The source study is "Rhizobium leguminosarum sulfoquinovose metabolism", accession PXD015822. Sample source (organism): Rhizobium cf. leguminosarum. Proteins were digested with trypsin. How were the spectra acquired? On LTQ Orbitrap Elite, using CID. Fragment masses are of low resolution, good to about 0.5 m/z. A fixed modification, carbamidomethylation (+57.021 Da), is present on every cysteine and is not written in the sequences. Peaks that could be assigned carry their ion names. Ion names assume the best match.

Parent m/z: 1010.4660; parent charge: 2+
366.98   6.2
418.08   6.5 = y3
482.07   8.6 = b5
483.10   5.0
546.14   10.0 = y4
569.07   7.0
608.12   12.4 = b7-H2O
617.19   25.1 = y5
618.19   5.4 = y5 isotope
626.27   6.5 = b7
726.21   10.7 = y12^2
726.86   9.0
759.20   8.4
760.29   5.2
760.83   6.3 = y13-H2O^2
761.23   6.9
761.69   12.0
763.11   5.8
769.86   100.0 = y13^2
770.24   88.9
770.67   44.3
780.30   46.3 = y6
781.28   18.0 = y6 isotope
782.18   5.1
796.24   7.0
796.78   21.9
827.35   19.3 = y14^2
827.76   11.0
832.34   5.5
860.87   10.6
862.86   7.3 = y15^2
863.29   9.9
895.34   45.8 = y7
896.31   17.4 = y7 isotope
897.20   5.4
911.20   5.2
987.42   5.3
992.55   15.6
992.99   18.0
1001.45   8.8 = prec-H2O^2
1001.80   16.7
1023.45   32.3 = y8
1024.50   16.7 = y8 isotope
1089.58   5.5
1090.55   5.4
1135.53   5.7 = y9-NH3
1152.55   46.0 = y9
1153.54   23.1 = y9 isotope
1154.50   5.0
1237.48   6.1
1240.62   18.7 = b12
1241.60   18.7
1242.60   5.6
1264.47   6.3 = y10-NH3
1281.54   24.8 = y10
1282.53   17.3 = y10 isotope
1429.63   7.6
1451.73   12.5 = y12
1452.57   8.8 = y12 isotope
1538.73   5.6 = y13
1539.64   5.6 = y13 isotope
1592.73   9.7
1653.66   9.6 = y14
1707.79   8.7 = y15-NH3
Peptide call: [Gln->pyro-Glu]-QALADSGLEEKDYAQNER
Confidence: low, 50%
Other candidates: [Gln->pyro-Glu]-QAIADSGLEEKDYAQNER (low, 50%)
The sequence fits with Ile and with Leu.
Measured neutral mass: 2018.917 Da